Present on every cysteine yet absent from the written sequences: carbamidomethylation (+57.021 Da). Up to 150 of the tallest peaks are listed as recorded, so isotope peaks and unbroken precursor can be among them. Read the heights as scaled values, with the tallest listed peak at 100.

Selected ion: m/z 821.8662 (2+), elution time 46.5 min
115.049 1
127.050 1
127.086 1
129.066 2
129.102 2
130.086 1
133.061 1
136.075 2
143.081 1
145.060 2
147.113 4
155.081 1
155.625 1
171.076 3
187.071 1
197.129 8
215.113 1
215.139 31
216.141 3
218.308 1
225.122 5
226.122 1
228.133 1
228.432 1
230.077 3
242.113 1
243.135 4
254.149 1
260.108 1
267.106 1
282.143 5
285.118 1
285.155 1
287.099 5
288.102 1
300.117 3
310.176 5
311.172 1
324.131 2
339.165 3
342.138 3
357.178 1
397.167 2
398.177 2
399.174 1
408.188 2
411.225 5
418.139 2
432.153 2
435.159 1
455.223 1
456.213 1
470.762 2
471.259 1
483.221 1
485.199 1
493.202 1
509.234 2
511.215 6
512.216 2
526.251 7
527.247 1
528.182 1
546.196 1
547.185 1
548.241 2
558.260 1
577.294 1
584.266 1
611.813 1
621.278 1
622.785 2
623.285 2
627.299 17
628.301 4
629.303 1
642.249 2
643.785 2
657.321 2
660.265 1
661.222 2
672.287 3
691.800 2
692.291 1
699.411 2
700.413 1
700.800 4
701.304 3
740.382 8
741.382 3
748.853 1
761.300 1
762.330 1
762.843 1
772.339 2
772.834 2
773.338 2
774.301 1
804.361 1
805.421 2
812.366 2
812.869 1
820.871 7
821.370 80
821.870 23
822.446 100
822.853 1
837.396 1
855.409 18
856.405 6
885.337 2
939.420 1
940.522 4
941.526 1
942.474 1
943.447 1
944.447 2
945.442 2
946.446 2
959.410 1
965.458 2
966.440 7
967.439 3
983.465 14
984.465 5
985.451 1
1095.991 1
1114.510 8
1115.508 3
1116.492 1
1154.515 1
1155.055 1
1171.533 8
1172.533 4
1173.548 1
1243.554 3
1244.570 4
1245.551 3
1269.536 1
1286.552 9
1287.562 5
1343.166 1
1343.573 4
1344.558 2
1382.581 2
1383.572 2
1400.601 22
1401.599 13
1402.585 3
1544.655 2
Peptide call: EIGGDGMQDITDTYK
Probability: 99%
Calculated monoisotopic mass: 1641.7192 Da
Error: -0.8 ppm
Explained intensity: 49%
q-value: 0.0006
Protein match: Coagulation factor XIII A chain (F13a1, O08619)
Location: 469-483
Species: Rattus norvegicus
Observed mass: 1641.718 Da
Identified fragments:
- internal GG, 115.049
- y1-H2O, 129.102
- y1-NH3, 130.086
- immonium Y, 136.075
- y1, 147.113
- a2, 215.139
- a2 iso1, 216.141
- b2-H2O, 225.122
- internal IGG, 228.133
- internal GGD, 230.077
- b2, 243.135
- internal MQ, 260.108
- b3-H2O, 282.143
- internal GGDG, 287.099
- internal GGDG iso1, 288.102
- y2, 310.176
- b4-H2O, 339.165
- b4, 357.178
- y3, 411.225
- internal DGMQ, 432.153
- b6-H2O, 511.215
- b6-H2O iso1, 512.216
- y4, 526.251
- y5, 627.299
- y5 iso1, 628.301
- y5 iso2, 629.303
- b7-H2O, 642.249
- y11^2, 643.785
- b7, 660.265
- y12^2, 672.287
- y13-H2O^2, 691.800
- y13-NH3^2, 692.291
- y13^2, 700.800
- y13^2 iso1, 701.304
- y6, 740.382
- y6 iso1, 741.382
- p^2, 821.870
- y7-H2O, 837.396
- y7, 855.409
- y7 iso1, 856.405
- b9-H2O, 885.337
- y8-H2O, 965.458
- y8-NH3, 966.440
- y8-NH3 iso1, 967.439
- y8, 983.465
- y8 iso1, 984.465
- y9, 1114.510
- y9 iso1, 1115.508
- y10-NH3, 1154.515
- y10, 1171.533
- y10 iso1, 1172.533
- y11-NH3, 1269.536
- y11, 1286.552
- y11 iso1, 1287.562
- y12, 1343.573
- y13-H2O, 1382.581
- y13, 1400.601
- y13 iso1, 1401.599

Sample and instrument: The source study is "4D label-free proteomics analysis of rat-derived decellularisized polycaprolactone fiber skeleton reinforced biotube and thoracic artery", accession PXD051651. Sample organism: Rattus norvegicus. The sample was digested using trypsin. MS2 spectra: HCD, acquired on Orbitrap Fusion.